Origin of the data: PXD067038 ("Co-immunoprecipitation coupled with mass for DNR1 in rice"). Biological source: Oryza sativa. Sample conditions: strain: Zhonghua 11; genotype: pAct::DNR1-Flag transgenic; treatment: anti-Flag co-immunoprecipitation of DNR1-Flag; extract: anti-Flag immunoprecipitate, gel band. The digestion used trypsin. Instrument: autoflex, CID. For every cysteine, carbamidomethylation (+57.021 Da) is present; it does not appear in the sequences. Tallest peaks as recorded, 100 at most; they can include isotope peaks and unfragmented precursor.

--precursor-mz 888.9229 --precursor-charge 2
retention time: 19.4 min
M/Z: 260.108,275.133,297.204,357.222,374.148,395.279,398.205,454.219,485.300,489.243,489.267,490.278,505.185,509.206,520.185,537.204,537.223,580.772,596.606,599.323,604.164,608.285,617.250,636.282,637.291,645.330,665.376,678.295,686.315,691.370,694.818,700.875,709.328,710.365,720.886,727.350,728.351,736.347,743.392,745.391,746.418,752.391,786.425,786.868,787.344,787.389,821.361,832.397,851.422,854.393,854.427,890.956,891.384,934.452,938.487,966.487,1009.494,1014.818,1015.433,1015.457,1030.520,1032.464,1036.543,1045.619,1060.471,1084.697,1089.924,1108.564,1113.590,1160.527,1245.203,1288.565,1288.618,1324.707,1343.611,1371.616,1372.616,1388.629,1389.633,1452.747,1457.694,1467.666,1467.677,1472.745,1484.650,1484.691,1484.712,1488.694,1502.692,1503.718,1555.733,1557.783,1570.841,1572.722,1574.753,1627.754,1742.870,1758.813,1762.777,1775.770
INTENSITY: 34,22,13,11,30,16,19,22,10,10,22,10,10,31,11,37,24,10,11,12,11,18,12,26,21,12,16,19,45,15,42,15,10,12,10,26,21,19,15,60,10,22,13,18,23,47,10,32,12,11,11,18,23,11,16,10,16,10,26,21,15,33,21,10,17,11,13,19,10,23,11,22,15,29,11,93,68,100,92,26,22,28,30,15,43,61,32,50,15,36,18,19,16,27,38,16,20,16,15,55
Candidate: VCNYVN(-17.03)WIQQTIAAN
Certainty: more likely than not, 70%
Fragment ions:
| m/z | ion |
|---|---|
| 260.108 | b2 |
| 275.133 | y3 |
| 374.148 | b3 |
| 489.267 | y5 |
| 520.185 | b4-NH3 |
| 537.204 | b4 |
| 599.323 | y6-H2O |
| 608.285 | a5 |
| 636.282 | b5 |
| 637.291 | b5 isotope |
| 745.391 | y7 |
| 1015.433 | b8-NH3 |
| 1032.464 | b8 |
| 1160.527 | b9 |
| 1288.565 | b10 |
| 1371.616 | b11-H2O |
| 1372.616 | b11-H2O isotope |
| 1484.691 | b12-H2O |
| 1502.692 | b12 |
| 1555.733 | b13-H2O |
| 1627.754 | b14-NH3 |